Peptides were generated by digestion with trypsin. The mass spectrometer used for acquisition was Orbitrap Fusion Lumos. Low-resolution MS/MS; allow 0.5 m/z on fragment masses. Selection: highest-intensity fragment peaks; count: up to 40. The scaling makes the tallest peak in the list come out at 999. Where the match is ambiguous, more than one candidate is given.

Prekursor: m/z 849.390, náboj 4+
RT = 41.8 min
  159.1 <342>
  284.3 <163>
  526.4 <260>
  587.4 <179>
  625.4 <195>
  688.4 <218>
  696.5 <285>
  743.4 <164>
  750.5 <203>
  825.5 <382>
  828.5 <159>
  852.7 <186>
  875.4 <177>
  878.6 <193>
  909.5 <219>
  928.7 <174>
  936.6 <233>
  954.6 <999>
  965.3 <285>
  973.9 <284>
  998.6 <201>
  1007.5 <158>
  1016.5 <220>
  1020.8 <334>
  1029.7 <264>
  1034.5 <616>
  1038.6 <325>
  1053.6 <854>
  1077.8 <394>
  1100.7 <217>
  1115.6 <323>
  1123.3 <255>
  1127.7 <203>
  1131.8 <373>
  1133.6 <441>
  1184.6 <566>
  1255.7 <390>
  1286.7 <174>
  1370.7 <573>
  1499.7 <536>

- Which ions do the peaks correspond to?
  284.3: y2 +HK, 526.4: y4 +EL, 625.4: y5 +V, 696.5: y6 +A, 825.5: y7 +E, 954.6: y8 +E, 1053.6: y9 +V, 1184.6: y10 +M, 1255.7: y11 +A, 1370.7: y12 +D, 1499.7: y13 +E, 750.5: y13++, 852.7: y15++ +GF, 909.5: y16++ +N, 973.9: y17++ +E, 1038.6: y18++ +E, 1131.8: y19++ +W, 1077.8: y29+++, 1034.5: b10, 1133.6: b11 +V, 875.4: b16++, 936.6: y8-H2O, 688.4: b7-NH3, 1115.6: b11-H2O, 1016.5: b10-H2O or y27+++, 159.1: W immonium

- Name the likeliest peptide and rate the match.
  YQGVLGSVDDVWEENGFEDAMVEEAVELHK
ID confidence: 99%